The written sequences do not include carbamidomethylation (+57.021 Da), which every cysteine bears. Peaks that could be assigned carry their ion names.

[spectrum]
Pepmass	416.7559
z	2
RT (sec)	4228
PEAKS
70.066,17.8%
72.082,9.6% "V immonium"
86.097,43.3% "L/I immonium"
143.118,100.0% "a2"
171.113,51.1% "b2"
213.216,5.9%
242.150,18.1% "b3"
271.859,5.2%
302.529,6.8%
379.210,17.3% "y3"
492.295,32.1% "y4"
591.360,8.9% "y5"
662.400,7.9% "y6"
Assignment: GLAVLFGR [80%]

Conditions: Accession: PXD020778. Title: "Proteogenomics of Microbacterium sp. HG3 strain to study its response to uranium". The sample material stems from Microbacterium sp. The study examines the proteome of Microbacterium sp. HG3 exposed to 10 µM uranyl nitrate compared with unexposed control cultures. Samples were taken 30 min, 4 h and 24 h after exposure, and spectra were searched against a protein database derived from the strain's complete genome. The sample: strain: HG3. Protein digestion was performed with trypsin. Instrument: Q Exactive HF.